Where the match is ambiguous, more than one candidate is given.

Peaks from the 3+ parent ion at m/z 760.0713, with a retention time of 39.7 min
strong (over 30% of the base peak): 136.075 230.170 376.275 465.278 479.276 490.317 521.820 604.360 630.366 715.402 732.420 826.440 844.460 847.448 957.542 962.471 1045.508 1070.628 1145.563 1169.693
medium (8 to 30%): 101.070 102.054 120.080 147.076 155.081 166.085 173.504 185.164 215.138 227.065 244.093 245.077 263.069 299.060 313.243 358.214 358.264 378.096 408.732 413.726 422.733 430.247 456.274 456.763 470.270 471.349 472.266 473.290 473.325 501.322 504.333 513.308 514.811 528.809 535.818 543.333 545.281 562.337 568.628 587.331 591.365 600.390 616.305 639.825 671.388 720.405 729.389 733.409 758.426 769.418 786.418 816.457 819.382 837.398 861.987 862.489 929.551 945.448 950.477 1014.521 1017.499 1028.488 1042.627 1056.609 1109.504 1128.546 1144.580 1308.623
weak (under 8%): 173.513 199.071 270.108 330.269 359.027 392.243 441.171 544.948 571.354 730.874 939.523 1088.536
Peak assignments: 376.275: y1+ +K[+229.1629], 490.317: y2+ +N, 604.360: y3+ +N, 732.420: y4+ +Q, 847.448: y5+ +D, 962.471: y6+ +D, 1109.504: y7+ +M[+15.9949], 358.264: b1+ +[+229.1629]-K, 471.349: b2+ +L, 600.390: b3+ +E, 358.214: b4++ +D, 844.460: b5+ +E, 422.733: b5++, 957.542: b6+ +I, 479.276: b6++, 1070.628: b7+ +L, 535.818: b7++, 1169.693: b8+ +V, 473.290: y2-NH3+, 587.331: y3-NH3+, 945.448: y6-NH3+, 1045.508: y7-CH4SO+, 1144.580: y8-CH4SO+, 413.726: b5-H2O++, 470.270: b6-H2O++, 330.269: a1+, 929.551: a6+, 1042.627: a7+, 227.065: ED-H2O internal, 244.093: DQ internal, 245.077: ED internal, 263.069: M[+15.9949]D internal, 378.096: M[+15.9949]DD internal, 101.070: imm. Q, 102.054: imm. E, 230.170: cleaved tag
Candidate: [+229.1629]-KLEDEILVM[+15.9949]DDQNNK[+229.1629]
Certainty: 0.65
Lower-ranked matches: K[+229.1629]LEDEILVM[+15.9949]DDQNNK[+229.1629] (0.35)
The site of the modification is ambiguous.
Protein match: Myosin-11 (MYH11, P35749)
Protein positions: 982-996
Species: Homo sapiens
Measured neutral mass: 2277.192 Da

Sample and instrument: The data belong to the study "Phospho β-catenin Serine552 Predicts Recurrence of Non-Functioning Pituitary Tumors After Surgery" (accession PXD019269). Species sampled: Homo sapiens. Sample details: material: pituitary tumour tissue; clinical group: non-functioning pituitary tumour; extract: TiO2 phosphopeptide enrichment; tmt channels: non-invasive/non-recurrent (126), invasive (127, 129), recurrent (130); fraction: bRPLC fraction 12. The sample was digested using trypsin. MS2 spectra: HCD, acquired on LTQ Orbitrap.